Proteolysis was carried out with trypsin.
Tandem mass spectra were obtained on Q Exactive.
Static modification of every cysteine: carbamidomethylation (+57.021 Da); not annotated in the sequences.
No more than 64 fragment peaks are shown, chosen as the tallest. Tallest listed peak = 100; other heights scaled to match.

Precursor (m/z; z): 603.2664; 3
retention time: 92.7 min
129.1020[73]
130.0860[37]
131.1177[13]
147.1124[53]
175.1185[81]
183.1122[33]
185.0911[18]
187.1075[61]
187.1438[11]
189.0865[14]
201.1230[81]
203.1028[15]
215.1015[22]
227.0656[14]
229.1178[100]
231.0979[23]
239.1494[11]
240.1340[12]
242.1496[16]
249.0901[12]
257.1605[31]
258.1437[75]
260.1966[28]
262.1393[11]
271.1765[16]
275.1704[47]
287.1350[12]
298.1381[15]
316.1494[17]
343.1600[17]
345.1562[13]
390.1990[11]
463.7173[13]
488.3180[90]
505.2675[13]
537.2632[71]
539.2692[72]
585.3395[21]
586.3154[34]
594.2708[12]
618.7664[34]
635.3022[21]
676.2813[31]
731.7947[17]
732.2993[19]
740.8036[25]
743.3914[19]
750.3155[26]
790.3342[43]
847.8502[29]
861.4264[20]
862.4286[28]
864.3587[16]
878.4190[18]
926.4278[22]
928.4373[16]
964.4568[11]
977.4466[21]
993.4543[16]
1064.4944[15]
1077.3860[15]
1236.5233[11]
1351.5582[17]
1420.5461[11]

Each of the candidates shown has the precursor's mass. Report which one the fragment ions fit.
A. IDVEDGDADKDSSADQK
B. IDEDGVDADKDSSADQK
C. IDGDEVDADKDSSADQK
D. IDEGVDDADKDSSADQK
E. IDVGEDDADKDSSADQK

A.

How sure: high
Identified fragments: y(1)-H2O at 129.10 | y(1)-NH3 at 130.09 | y(1) at 147.11 | a(2) at 201.12 | b(2) at 229.12 | y(2)-H2O at 257.16 | y(2)-NH3 at 258.14 | y(2) at 275.17 | y(3) at 390.20 | y(12)++ at 618.77 | y(6) at 635.30 | y(13)++ at 676.28 | y(14)-H2O++ at 731.79 | y(14)-NH3++ at 732.30 | y(14)++ at 740.80 | y(7) at 750.32 | y(15)++ at 790.33 | y(16)++ at 847.85 | y(8) at 878.42 | y(9) at 993.45 | y(10) at 1064.49 | y(12) at 1236.52 | y(13) at 1351.56